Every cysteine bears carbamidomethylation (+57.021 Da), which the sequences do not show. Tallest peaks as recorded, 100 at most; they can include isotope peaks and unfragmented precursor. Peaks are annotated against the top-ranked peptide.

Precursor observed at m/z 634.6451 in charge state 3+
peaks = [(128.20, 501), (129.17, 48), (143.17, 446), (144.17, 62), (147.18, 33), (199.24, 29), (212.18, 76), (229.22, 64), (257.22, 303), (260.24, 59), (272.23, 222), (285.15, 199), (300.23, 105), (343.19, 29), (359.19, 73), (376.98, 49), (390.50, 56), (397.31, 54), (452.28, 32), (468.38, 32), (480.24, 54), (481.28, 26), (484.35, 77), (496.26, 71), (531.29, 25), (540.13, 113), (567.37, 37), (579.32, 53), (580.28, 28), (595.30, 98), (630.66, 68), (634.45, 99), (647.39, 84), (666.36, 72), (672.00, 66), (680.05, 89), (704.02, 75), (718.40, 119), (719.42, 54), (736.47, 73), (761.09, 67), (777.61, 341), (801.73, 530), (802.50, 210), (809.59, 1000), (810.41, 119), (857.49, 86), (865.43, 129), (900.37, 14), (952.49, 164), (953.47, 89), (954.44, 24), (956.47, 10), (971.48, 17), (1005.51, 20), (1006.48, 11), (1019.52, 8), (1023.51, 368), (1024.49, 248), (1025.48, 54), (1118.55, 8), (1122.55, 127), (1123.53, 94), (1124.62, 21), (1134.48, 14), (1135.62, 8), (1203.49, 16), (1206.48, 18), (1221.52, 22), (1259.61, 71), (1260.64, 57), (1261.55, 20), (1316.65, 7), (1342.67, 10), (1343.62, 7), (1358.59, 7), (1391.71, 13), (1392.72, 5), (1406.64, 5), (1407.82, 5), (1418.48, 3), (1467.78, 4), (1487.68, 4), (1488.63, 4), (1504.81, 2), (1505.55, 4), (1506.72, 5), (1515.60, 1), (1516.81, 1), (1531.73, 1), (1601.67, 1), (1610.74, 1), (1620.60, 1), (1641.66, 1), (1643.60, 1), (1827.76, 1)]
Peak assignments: 809.59 (y14²⁺), 128.20 (a1), 143.17 (b2²⁺), 1023.51 (y9), 257.22 (a2), 1024.49 (y9+i), 285.15 (b2), 952.49 (y8), 865.43 (y7), 1122.55 (y10), 718.40 (y6), 540.13 (y14³⁺), 1123.53 (y10+i), 953.47 (y8+i), 647.39 (y5), 484.35 (y4), 704.02 (y12²⁺), 496.26 (b4), 1259.61 (y11), 761.09 (y13²⁺), 260.24 (y2), 1260.64 (y11+i), 397.31 (y3), 719.42 (y6+i), 147.18 (y1), 199.24 (y3²⁺), 1005.51 (y9-H2O), 1006.48 (y9-H2O+i)
Best match: (ac)-IEPNM(ox)HVASFAYSHIK (prob. 85%)
Elemental formula: C86H128N22O25S; Calculated mass: 1900.9142 Da; Mass error: -0.4 ppm; Matched intensity: 59%; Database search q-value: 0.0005; Measured neutral mass: 1900.913 Da

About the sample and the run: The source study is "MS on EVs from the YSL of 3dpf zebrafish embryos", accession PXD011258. Organism(s): Danio rerio. Conditions of this sample: material: extracellular vesicles. The sample was digested using trypsin. Peptides were fragmented with HCD and the spectra were recorded on LTQ Orbitrap. Expect fragment mass errors of up to 0.5 m/z.